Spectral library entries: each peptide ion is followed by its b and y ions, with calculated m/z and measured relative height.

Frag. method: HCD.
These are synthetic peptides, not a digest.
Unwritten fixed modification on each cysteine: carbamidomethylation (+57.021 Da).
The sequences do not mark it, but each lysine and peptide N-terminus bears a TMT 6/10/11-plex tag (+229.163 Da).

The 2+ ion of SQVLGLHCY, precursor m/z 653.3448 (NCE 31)
317.202 2 b1
342.112 25 y2
445.261 6 b2
479.171 27 y3
482.793 41 b7^2
544.329 15 b3
562.808 24 b8^2
592.255 2 y4
649.276 6 y5
657.413 18 b4
714.435 65 b5
762.360 3 y6
827.519 100 b6
964.578 15 b7

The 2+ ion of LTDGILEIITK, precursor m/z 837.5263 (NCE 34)
343.254 36 b1
376.276 34 y1
444.302 13 b2
477.323 45 y2
559.329 100 b3
590.407 34 y3
616.350 18 b4
703.492 27 y4
729.434 31 b5
832.534 25 y5
842.518 24 b6
945.618 26 y6
971.561 37 b7
1058.702 3 y7
1084.645 24 b8
1115.724 49 y8
1197.729 17 b9
1230.751 7 y9
1298.777 5 b10
1331.798 17 y10

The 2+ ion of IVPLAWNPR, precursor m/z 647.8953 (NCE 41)
175.119 29 y1
272.172 37 y2
343.254 100 b1
386.215 6 y3
427.238 2 y7^2
442.323 72 b2
572.294 8 y4
643.331 9 y5
652.460 26 b4
723.497 41 b5
756.415 7 y6
853.468 70 y7
909.576 4 b6
952.536 36 y8
1023.619 4 b7
1120.672 5 b8

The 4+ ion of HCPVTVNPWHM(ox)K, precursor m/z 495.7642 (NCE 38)
184.118 8 b1^2
264.134 48 b2^2
312.660 9 b3^2
315.172 9 y5^3
330.689 30 y3^2
362.194 12 b4^2
367.229 85 b1
376.276 36 y1
412.718 9 b5^2
423.728 8 y4^2
462.252 1 b6^2
472.255 42 y5^2
485.266 1 y10^3
519.274 8 b7^2
523.311 24 y2
527.260 100 b2
529.276 18 y6^2
567.800 2 b8^2
578.810 4 y7^2
624.313 1 b3
629.334 17 y8^2
660.370 20 y3
678.868 3 y9^2
723.381 5 b4
727.395 2 y10^2
807.410 1 y11^2
824.429 2 b5
846.449 3 y4
943.502 7 y5
1037.540 2 b7
1057.545 1 y6

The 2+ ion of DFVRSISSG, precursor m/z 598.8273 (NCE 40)
163.071 36 y2
250.103 22 y3
345.197 62 b1
374.221 58 b4^2
417.737 20 b5^2
492.266 77 b2
517.795 13 b7^2
561.311 11 b8^2
591.334 65 b3
606.321 11 y6
747.435 7 b4
852.457 100 y8

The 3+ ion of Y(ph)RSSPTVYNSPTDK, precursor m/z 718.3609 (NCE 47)
315.154 9 b2^2
345.205 4 y4^2
358.670 5 b3^2
376.276 100 y1
402.186 6 b4^2
473.200 10 b1
491.303 36 y2
501.236 10 b6^2
550.771 5 b7^2
592.350 38 y3
629.301 7 b2
632.302 4 b8^2
689.403 38 y4
776.435 12 y5
890.478 5 y6
1001.465 4 b6
1100.534 3 b7

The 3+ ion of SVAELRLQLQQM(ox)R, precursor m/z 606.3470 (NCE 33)
175.119 11 y1
443.271 11 b6^2
601.345 100 y9^2
616.350 89 b4
684.414 11 b10^2
748.443 11 b11^2

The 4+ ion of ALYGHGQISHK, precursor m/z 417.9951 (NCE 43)
257.171 29 y2^2
300.687 13 y3^2
301.207 100 b1
376.276 99 y1
386.221 20 b5^2
414.291 90 b2
414.732 20 b6^2
478.761 11 b7^2
513.335 27 y2
577.355 29 b3
600.367 30 y3
634.376 68 b4
713.451 7 y4
828.457 4 b6

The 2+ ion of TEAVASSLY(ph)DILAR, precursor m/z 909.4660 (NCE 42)
175.119 80 y1
246.156 27 y2
331.218 30 b1
359.240 17 y3
460.260 71 b2
472.324 100 y4
531.298 75 b3
587.351 7 y5
630.366 57 b4
701.403 37 b5
788.435 20 b6
875.467 14 b7
988.551 6 b8
1030.497 6 y8
1117.529 9 y9
1188.566 12 y10
1346.608 11 b10
1358.672 7 y12

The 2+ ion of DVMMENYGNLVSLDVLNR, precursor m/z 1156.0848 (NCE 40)
175.119 26 y1
289.162 7 y2
345.197 100 b1
402.246 9 y3
444.266 57 b2
501.314 85 y4
575.306 55 b3
616.341 9 y5
706.347 27 b4
729.425 3 y6
816.457 12 y7
835.389 27 b5
915.526 6 y8
949.432 28 b6
1028.610 4 y9
1112.495 7 b7
1142.653 4 y10
1169.517 6 b8
1199.674 11 y11
1283.560 13 b9
1362.738 7 y12
1396.644 4 b10
1476.781 7 y13
1605.823 4 y14
1736.864 3 y15
1867.904 3 y16
1966.973 1 y17

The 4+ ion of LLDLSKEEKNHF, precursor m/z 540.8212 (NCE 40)
166.086 10 y1
303.145 25 y2
343.254 31 b1
417.188 3 y3
452.248 2 y5^2
456.338 19 b2
530.640 4 y9^3
564.873 17 b6^2
571.365 100 b3
582.032 35 b9^3
620.047 94 b10^3
629.395 14 b7^2
665.733 5 b11^3
684.449 12 b4
693.916 14 b8^2
695.398 3 y7^2
738.914 5 y8^2
771.481 5 b5
774.446 4 y4
903.489 2 y5